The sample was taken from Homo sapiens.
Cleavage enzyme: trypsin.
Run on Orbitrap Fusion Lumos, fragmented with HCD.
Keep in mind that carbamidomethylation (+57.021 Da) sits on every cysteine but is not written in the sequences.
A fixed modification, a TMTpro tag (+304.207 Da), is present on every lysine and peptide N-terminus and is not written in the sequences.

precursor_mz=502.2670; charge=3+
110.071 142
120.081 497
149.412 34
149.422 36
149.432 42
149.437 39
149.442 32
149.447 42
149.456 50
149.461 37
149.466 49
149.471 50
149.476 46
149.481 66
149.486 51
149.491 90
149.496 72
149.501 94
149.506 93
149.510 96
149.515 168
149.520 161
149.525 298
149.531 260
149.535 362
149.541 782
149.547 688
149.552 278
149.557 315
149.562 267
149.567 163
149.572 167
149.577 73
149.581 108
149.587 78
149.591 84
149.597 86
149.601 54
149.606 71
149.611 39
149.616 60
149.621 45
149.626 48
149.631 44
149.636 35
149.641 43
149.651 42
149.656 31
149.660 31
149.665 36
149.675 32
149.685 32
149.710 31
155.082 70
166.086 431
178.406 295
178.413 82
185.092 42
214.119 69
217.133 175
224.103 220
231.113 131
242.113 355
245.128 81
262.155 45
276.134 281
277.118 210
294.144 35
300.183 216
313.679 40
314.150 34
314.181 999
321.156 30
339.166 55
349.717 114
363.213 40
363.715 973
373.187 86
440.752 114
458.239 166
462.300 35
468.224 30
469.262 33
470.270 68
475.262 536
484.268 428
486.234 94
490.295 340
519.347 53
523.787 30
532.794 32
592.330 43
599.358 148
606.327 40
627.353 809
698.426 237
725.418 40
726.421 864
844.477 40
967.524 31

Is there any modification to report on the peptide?
No, nothing to report.

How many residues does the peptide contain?
11 residues long.

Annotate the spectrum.
110.07 is imm(H), 120.08 is imm(F), 155.08 is int(PG), 166.09 is y1, 185.09 is int(SP), 217.13 is int(PF-CO), 224.10 is int(PGS-H2O), 242.11 is int(PGS), 245.13 is int(PF), 276.13 is y2-H2O, 277.12 is y2-NH3, 294.14 is y2, 314.18 is b3++, 339.17 is int(PGSP), 363.72 is b4++, 373.19 is int(PFQ), 440.75 is b6++, 462.30 is a2, 475.26 is b7-H2O++, 484.27 is b7++, 486.23 is int(PGSPF), 490.30 is b2, 523.79 is b8-H2O++, 532.79 is b8++, 599.36 is a3, 606.33 is b9++, 627.35 is b3, 698.43 is a4, 726.42 is b4, 967.52 is b7

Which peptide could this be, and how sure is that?
- GQHVPGSPFQF (99%)

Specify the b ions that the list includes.
b2, b3, b4, b6, b7, b8 and b9.

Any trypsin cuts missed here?
Zero.